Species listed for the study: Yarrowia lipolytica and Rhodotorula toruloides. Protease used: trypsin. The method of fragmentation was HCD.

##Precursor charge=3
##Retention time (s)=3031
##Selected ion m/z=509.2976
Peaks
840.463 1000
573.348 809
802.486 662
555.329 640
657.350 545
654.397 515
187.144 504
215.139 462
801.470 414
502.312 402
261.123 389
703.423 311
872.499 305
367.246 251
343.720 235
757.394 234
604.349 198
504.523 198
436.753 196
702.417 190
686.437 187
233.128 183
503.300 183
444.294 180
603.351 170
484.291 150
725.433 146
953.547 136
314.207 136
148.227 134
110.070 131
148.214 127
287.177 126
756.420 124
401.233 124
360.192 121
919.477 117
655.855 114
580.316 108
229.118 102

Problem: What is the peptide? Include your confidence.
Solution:
1) RVLDAVADLAAQRK (high, 99%)

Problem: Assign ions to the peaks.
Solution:
b8: 840.463
y5: 573.348
b5: 555.329
b6: 654.397
y7: 801.470
y4: 502.312
y8: 872.499
y6++: 343.720
y8++: 436.753
y6: 686.437
p-H2O+++: 503.300
b4: 484.291
b7: 725.433
b9: 953.547
y5++: 287.177
y7++: 401.233
int. LD: 229.118